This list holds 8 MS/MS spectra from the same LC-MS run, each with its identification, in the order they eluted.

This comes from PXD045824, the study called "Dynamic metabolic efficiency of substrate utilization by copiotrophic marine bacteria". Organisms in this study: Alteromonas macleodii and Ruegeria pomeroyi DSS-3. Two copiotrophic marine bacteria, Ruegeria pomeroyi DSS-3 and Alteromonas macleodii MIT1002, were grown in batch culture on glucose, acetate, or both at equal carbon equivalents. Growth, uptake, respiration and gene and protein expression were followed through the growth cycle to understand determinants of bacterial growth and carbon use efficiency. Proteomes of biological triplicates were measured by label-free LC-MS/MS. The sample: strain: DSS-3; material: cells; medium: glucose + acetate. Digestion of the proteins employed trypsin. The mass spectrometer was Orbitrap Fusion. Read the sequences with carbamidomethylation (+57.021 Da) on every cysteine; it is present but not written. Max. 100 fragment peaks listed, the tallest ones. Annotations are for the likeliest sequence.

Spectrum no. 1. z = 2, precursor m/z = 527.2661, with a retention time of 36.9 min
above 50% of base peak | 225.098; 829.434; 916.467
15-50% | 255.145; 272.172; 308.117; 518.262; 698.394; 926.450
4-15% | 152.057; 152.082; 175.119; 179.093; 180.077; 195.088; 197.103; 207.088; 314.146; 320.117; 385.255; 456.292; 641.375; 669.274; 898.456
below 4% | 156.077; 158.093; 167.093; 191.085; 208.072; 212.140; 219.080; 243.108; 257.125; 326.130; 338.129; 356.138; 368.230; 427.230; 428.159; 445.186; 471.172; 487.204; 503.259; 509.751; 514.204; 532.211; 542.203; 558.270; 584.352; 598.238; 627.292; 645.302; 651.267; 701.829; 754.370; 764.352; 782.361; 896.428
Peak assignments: 175.119 -> y1, 272.172 -> y2, 385.255 -> y3, 456.292 -> y4, 584.352 -> y5, 641.375 -> y6, 698.394 -> y7, 829.434 -> y8, 916.467 -> y9, 225.098 -> b2, 356.138 -> b3, 598.238 -> b6, 669.274 -> b7, 782.361 -> b8, 158.093 -> y1-NH3, 255.145 -> y2-NH3, 368.230 -> y3-NH3, 898.456 -> y9-H2O, 207.088 -> b2-H2O, 338.129 -> b3-H2O, 651.267 -> b7-H2O, 764.352 -> b8-H2O, 197.103 -> a2, 754.370 -> a8, 518.262 -> prec-H2O²⁺, 191.085 -> int. SM-CO, 219.080 -> int. SM, 243.108 -> int. GGQ, 257.125 -> int. GQA, 314.146 -> int. GGQA
Suggested sequence: HSMGGQAIPR (secure, 99%)

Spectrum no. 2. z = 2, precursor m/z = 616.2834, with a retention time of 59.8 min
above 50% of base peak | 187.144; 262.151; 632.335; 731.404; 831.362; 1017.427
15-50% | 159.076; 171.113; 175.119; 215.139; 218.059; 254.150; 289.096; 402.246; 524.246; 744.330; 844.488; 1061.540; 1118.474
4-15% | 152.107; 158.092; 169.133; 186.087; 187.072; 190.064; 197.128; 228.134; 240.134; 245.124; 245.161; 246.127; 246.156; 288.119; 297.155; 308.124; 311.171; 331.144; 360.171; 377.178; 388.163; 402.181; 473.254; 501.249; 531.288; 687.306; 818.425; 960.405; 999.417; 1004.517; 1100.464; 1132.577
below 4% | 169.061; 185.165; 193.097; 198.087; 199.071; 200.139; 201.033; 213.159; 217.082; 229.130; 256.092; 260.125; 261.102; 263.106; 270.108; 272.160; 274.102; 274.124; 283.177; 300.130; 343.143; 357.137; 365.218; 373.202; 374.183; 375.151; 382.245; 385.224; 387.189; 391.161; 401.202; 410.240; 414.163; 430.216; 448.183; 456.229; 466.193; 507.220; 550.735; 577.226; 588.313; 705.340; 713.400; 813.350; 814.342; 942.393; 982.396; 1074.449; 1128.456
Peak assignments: 175.119 -> y1, 262.151 -> y2, 377.178 -> y3, 524.246 -> y4, 687.306 -> y5, 744.330 -> y6, 831.362 -> y7, 960.405 -> y8, 1017.427 -> y9, 1118.474 -> y10, 215.139 -> b2, 272.160 -> b3, 401.202 -> b4, 158.092 -> y1-NH3, 245.124 -> y2-NH3, 507.220 -> y4-NH3, 813.350 -> y7-H2O, 814.342 -> y7-NH3, 942.393 -> y8-H2O, 999.417 -> y9-H2O, 1100.464 -> y10-H2O, 550.735 -> y10-H2O²⁺, 197.128 -> b2-H2O, 254.150 -> b3-H2O, 187.144 -> a2, 159.076 -> int. TG, 169.061 -> int. GE-H2O, 187.072 -> int. GE, 199.071 -> int. ES-H2O, 217.082 -> int. ES, 256.092 -> int. GES-H2O, 270.108 -> int. TGE-H2O, 274.102 -> int. GES, 288.119 -> int. TGE, 308.124 -> int. SGY, 375.151 -> int. TGES
Suggested sequence: ITGESGYFDSR (secure, 99%)
Probably co-isolated: VAGCLVTEGVAR, 2+, precursor 616.33. Ions: 171.113 -> b2, 228.134 -> b3, 246.156 -> y2, 388.163 -> b4, 402.246 -> y4, 501.249 -> b5, 531.288 -> y5, 632.335 -> y6, 731.404 -> y7, 844.488 -> y8, 1004.517 -> y9, 1061.540 -> y10, 1132.577 -> y11

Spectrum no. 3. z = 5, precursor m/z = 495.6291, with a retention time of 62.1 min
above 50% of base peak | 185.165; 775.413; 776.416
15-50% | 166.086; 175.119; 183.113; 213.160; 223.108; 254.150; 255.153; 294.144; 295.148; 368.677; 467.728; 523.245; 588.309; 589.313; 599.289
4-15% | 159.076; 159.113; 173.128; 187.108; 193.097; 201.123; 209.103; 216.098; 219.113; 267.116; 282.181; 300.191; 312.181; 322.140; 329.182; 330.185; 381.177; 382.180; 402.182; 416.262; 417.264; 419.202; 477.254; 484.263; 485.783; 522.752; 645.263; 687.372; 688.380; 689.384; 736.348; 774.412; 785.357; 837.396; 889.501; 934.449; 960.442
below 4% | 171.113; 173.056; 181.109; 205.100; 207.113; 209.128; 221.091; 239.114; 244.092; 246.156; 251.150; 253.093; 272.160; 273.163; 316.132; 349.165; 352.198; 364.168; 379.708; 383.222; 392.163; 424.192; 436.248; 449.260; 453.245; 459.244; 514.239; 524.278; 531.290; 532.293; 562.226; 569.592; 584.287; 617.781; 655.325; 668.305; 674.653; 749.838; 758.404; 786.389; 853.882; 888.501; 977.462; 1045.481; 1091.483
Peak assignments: 175.119 -> y1, 312.181 -> y2, 484.263 -> y4, 599.289 -> y5, 736.348 -> y6, 368.677 -> y6²⁺, 837.396 -> y7, 419.202 -> y7²⁺, 934.449 -> y8, 467.728 -> y8²⁺, 617.781 -> y11²⁺, 668.305 -> y12²⁺, 749.838 -> y13²⁺, 785.357 -> y14²⁺, 853.882 -> y15²⁺, 569.592 -> y15³⁺, 674.653 -> y18³⁺, 159.076 -> b2, 322.140 -> b3, 295.148 -> y2-NH3, 1045.481 -> y9-NH3, 522.752 -> y9-H2O²⁺, 523.245 -> y9-NH3²⁺, 294.144 -> a3, 352.198 -> int. TIH, 453.245 -> int. TTIH
Suggested sequence: TGYMTTIHAYTGDQPTHDTAHR (secure, 99%)

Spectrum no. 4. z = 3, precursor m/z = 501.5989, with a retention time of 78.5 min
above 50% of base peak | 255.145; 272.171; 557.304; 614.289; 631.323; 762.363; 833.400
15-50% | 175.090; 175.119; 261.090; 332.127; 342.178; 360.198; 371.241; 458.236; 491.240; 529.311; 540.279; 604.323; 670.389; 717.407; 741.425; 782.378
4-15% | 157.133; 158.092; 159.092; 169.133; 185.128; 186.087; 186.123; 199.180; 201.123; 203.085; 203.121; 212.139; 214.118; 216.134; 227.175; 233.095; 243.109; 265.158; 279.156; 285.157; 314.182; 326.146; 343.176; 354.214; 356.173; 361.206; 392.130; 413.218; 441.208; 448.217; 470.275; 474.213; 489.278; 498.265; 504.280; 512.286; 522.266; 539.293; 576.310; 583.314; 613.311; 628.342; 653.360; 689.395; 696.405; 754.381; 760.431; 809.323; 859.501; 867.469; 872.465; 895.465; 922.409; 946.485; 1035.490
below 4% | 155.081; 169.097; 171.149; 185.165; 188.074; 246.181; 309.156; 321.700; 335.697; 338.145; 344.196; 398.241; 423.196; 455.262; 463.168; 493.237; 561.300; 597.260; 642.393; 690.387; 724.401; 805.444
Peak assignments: 175.119 -> y1, 272.171 -> y2, 371.241 -> y3, 186.123 -> y3²⁺, 631.323 -> y5, 762.363 -> y6, 833.400 -> y7, 946.485 -> y8, 216.134 -> b2, 344.196 -> b4, 458.236 -> b5, 557.304 -> b6, 279.156 -> b6²⁺, 670.389 -> b7, 335.697 -> b7²⁺, 741.425 -> b8, 872.465 -> b9, 158.092 -> y1-NH3, 354.214 -> y3-NH3, 613.311 -> y5-H2O, 255.145 -> b3-H2O, 441.208 -> b5-NH3, 539.293 -> b6-H2O, 540.279 -> b6-NH3, 653.360 -> b7-NH3, 724.401 -> b8-NH3, 529.311 -> a6, 642.393 -> a7, 157.133 -> int. IA-CO, 175.090 -> int. AM-CO, 185.128 -> int. IA, 186.087 -> int. AN, 203.085 -> int. AM, 214.118 -> int. NV, 233.095 -> int. ME-CO, 243.109 -> int. GAN, 261.090 -> int. ME, 285.157 -> int. ANV, 332.127 -> int. AME, 342.178 -> int. GANV, 392.130 -> int. MEM, 398.241 -> int. ANVI, 463.168 -> int. AMEM
Suggested sequence: SKGANVIAMEMVPR (secure, 99%)
Probably co-isolated: DRLDNPAILMGQR, 3+, precursor 500.26. Ions: 360.198 -> y3, 491.240 -> y4, 604.323 -> y5, 614.289 -> b5, 717.407 -> y6, 782.378 -> b7, 895.465 -> b8

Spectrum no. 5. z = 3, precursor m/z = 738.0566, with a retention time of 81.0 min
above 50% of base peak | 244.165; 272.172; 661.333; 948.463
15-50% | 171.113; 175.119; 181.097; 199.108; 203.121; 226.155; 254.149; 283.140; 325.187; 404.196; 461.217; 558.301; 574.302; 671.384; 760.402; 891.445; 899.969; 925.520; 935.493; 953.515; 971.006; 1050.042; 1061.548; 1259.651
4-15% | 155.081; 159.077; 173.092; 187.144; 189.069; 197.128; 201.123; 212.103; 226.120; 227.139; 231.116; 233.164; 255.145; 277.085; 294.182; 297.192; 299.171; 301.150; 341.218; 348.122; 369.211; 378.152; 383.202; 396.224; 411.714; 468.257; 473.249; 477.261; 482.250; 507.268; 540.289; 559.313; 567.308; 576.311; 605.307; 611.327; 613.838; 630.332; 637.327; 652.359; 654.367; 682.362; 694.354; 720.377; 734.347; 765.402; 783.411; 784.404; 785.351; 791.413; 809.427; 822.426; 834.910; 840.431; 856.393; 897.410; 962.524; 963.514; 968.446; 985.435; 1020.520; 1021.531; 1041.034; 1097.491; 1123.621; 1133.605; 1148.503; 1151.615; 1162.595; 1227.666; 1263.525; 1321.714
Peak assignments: 244.165 -> y2, 404.196 -> y3, 461.217 -> y4, 574.302 -> y5, 661.333 -> y6, 760.402 -> y7, 891.445 -> y8, 948.463 -> y9, 1061.548 -> y10, 1162.595 -> y11, 1259.651 -> y12, 630.332 -> y12²⁺, 694.354 -> y13²⁺, 899.969 -> y17²⁺, 935.493 -> y18²⁺, 971.006 -> y19²⁺, 1021.531 -> y20²⁺, 1050.042 -> y21²⁺, 171.113 -> b2, 671.384 -> b7, 953.515 -> b10, 477.261 -> b10²⁺, 1151.615 -> b12, 576.311 -> b12²⁺, 1321.714 -> b14, 226.155 -> y2-H2O, 227.139 -> y2-NH3, 1041.034 -> y21-H2O²⁺, 254.149 -> b3-H2O, 325.187 -> b4-H2O, 396.224 -> b5-H2O, 468.257 -> b10-H2O²⁺, 1133.605 -> b12-H2O, 567.308 -> b12-H2O²⁺, 652.359 -> b14-H2O²⁺, 925.520 -> a10, 1123.621 -> a12, 155.081 -> int. PG, 159.077 -> int. GT, 173.092 -> int. TA, 181.097 -> int. PT-H2O, 189.069 -> int. GM, 199.108 -> int. PT, 201.123 -> int. SL, 203.121 -> int. MV-CO, 226.120 -> int. QP, 231.116 -> int. MV, 283.140 -> int. PGQ, 301.150 -> int. GTAA, 369.211 -> int. PTIG
Suggested sequence: LGTAATRPGQPTIGMVSLGCPK (secure, 99%)

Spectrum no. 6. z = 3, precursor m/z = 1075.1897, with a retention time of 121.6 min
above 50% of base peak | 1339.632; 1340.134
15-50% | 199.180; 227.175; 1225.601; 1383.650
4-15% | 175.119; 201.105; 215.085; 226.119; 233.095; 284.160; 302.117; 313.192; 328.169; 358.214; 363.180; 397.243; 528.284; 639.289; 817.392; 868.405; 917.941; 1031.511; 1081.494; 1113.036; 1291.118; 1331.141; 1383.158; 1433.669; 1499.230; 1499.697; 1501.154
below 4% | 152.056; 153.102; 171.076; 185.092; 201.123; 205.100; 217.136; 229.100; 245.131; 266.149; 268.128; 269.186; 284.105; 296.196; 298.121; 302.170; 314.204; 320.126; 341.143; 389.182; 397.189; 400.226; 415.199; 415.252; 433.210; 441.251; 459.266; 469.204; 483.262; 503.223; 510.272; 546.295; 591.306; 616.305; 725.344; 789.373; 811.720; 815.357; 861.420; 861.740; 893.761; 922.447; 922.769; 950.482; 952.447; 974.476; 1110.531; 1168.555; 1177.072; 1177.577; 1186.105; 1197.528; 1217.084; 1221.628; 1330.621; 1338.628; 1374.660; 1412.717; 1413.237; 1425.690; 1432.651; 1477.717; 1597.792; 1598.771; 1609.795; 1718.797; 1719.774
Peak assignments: 175.119 -> y1, 363.180 -> y3, 639.289 -> y5, 952.447 -> y8, 1081.494 -> y9, 725.344 -> y12²⁺, 789.373 -> y14²⁺, 868.405 -> y16²⁺, 917.941 -> y17²⁺, 974.476 -> y18²⁺, 1031.511 -> y19²⁺, 1113.036 -> y20²⁺, 1177.072 -> y21²⁺, 1225.601 -> y22²⁺, 1291.118 -> y23²⁺, 1339.632 -> y24²⁺, 1383.158 -> y25²⁺, 1433.669 -> y26²⁺, 227.175 -> b2, 358.214 -> b3, 459.266 -> b4, 546.295 -> b5, 1432.651 -> y12-NH3, 1718.797 -> y16-NH3, 1168.555 -> y21-NH3²⁺, 1217.084 -> y22-NH3²⁺, 1330.621 -> y24-H2O²⁺, 1331.141 -> y24-NH3²⁺, 1374.660 -> y25-NH3²⁺, 441.251 -> b4-H2O, 528.284 -> b5-H2O, 199.180 -> a2, 185.092 -> int. SP, 201.105 -> int. PM-CO, 205.100 -> int. MT-CO, 215.085 -> int. MT-H2O, 217.136 -> int. LM-CO, 226.119 -> int. PQ, 229.100 -> int. PM, 233.095 -> int. MT, 245.131 -> int. LM, 302.117 -> int. MTS-H2O, 320.126 -> int. MTS, 389.182 -> int. PQY, 433.210 -> int. LMTS, 503.223 -> int. PQYN, 616.305 -> int. PQYNL, 1177.577 -> y21²⁺ 13C, 1340.134 -> y24²⁺ 13C, 1383.650 -> y25²⁺ 13C
Suggested sequence: LLMTSPMPQYNLVGTGAPRDELAEFEGMR (secure, 99%)

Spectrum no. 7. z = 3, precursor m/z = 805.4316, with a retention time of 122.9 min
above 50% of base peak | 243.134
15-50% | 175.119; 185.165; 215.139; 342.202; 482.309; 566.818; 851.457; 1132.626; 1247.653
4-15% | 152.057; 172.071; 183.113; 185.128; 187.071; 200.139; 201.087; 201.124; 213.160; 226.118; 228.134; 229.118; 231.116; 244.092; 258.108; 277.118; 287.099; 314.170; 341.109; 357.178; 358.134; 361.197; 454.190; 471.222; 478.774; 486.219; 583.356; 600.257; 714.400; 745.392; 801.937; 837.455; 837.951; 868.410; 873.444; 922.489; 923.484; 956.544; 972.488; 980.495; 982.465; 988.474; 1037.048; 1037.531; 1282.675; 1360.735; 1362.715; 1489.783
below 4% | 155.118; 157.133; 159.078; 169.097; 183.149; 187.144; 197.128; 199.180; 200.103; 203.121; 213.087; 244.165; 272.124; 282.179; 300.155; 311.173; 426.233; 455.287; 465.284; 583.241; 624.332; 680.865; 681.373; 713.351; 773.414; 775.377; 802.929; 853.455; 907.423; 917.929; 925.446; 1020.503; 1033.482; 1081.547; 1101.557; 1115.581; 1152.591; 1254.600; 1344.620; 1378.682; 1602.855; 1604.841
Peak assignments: 175.119 -> y1, 482.309 -> y4, 583.356 -> y5, 714.400 -> y6, 851.457 -> y7, 426.233 -> y7²⁺, 922.489 -> y8, 1132.626 -> y10, 566.818 -> y10²⁺, 1247.653 -> y11, 624.332 -> y11²⁺, 1360.735 -> y12, 680.865 -> y12²⁺, 1489.783 -> y13, 745.392 -> y13²⁺, 1602.855 -> y14, 801.937 -> y14²⁺, 837.455 -> y15²⁺, 923.484 -> y17²⁺, 980.495 -> y18²⁺, 1037.048 -> y19²⁺, 243.134 -> b2, 342.202 -> b3, 455.287 -> b4, 465.284 -> y4-NH3, 215.139 -> a2, 157.133 -> int. AL-CO, 159.078 -> int. DA-CO, 172.071 -> int. NG, 185.128 -> int. AL, 185.165 -> int. VI-CO, 187.071 -> int. DA, 200.139 -> int. IN-CO, 201.124 -> int. EV-CO, 213.087 -> int. DP, 213.160 -> int. VI, 228.134 -> int. IN, 229.118 -> int. EV, 244.092 -> int. GDA, 282.179 -> int. PLA, 287.099 -> int. NGD, 300.155 -> int. DAL, 314.170 -> int. ALE, 357.178 -> int. GDAL, 358.134 -> int. NGDA, 837.951 -> y15²⁺ 13C
Suggested sequence: LEVINGDALEIDPLAHMTPPIR (secure, 99%)

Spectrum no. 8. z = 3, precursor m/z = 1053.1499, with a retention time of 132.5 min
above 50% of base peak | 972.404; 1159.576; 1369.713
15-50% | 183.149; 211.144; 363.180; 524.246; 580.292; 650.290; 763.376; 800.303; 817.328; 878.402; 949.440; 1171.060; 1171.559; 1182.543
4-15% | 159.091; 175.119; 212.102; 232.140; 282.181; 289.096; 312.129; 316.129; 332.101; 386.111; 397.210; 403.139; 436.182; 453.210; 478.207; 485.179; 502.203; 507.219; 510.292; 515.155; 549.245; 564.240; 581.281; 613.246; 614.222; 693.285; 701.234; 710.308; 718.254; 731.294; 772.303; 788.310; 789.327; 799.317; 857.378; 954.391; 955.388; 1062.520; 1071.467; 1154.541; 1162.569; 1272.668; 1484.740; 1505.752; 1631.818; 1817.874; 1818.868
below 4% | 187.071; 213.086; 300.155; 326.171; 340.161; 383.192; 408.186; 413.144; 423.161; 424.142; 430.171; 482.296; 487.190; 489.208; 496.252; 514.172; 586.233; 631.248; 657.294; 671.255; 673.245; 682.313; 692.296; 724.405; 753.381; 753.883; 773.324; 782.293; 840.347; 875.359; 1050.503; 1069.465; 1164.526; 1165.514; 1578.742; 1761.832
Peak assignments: 175.119 -> y1, 232.140 -> y2, 363.180 -> y3, 478.207 -> y4, 549.245 -> y5, 650.290 -> y6, 763.376 -> y7, 878.402 -> y8, 949.440 -> y9, 1062.520 -> y10, 1159.576 -> y11, 580.292 -> y11²⁺, 1272.668 -> y12, 1369.713 -> y13, 1484.740 -> y14, 1631.818 -> y15, 1817.874 -> y17, 1050.503 -> y20²⁺, 1171.060 -> y23²⁺, 316.129 -> b2, 430.171 -> b3, 487.190 -> b4, 718.254 -> b6, 817.328 -> b7, 413.144 -> b3-NH3, 701.234 -> b6-NH3, 799.317 -> b7-H2O, 800.303 -> b7-NH3, 183.149 -> int. PL-CO, 187.071 -> int. GE, 211.144 -> int. PL, 212.102 -> int. PN, 213.086 -> int. DP, 282.181 -> int. PLA, 289.096 -> int. GCA, 300.155 -> int. LAD, 326.171 -> int. DPL, 332.101 -> int. NGC, 340.161 -> int. GPNA, 397.210 -> int. PLAD, 403.139 -> int. NGCA, 453.210 -> int. PSGPN, 510.292 -> int. PLADI, 524.246 -> int. PSGPNA, 159.091 -> immonium W, 1171.559 -> y23²⁺ 13C, 1818.868 -> y17 13C
Suggested sequence: WENGCAVPSGPNAGEFDPLPLADITADMGR (secure, 99%)